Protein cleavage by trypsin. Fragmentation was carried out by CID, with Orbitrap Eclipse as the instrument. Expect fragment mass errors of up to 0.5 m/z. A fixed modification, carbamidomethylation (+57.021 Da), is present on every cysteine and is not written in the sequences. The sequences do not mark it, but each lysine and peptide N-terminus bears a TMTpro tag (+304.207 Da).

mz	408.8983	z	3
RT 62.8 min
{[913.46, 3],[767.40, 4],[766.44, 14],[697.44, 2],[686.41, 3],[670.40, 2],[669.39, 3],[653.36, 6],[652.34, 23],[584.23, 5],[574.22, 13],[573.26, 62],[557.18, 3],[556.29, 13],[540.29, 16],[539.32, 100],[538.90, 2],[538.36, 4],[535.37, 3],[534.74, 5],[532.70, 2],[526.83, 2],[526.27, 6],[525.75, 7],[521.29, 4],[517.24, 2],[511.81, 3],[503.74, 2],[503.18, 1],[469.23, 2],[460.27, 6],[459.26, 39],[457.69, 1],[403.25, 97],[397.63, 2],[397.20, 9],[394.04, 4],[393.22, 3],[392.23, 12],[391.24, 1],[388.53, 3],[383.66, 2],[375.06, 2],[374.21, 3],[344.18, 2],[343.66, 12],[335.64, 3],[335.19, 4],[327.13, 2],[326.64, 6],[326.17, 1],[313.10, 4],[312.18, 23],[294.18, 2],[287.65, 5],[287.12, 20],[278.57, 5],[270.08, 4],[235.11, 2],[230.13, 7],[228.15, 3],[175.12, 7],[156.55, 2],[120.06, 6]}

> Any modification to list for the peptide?
None to report.

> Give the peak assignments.
- 175.12: y1
- 312.18: y2
- 459.26: y3
- 573.26: y4
- 287.12: y4++
- 686.41: y5
- 343.66: y5++
- 392.23: b1
- 539.32: b2
- 652.34: b3
- 766.44: b4
- 913.46: b5
- 525.75: b6++
- 556.29: y4-NH3
- 669.39: y5-NH3
- 521.29: b2-H2O
- 403.25: precursor-H2O+++
- 120.06: imm F
- 393.22: b1 13C
- 460.27: y3 13C
- 540.29: b2 13C
- 557.18: y4-NH3 13C
- 574.22: y4 13C
- 653.36: b3 13C
- 670.40: y5-NH3 13C
- 767.40: b4 13C

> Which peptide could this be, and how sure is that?
  SFLNFHR | fairly high